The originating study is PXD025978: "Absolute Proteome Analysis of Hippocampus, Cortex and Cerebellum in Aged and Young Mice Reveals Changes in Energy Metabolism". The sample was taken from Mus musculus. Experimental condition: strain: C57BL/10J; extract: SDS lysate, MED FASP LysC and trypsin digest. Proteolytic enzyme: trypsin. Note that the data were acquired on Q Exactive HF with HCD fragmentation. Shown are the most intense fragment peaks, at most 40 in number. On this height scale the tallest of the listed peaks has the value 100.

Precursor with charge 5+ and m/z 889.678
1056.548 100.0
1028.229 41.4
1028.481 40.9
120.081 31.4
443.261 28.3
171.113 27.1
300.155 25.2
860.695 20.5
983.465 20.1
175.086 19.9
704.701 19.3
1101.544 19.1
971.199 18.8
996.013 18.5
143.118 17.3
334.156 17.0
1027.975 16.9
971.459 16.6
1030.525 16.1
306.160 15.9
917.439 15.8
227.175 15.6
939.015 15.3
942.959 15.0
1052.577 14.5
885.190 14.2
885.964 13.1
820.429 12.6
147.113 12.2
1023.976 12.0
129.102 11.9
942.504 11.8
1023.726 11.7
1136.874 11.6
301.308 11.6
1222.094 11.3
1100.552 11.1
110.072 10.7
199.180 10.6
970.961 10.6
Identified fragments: 147.113 y1 +K; 885.964 y15++; 942.504 y16++ +L; 1056.548 y18++ +PM; 704.701 y18+++; 171.113 b2 +VA; 300.155 b3 +E; 939.015 b18++; 1052.577 b20++ +LN; 129.102 y1-H2O; 143.118 a2; 110.072 immonium H
Proposed peptide: VAEVLAGEGHLYSRIPALLNTQPMLQLEYTATDRHPQALK
Posterior probability: 60%
Other possibilities: other (prob. 40%)
Precursor neutral mass: 4443.354 Da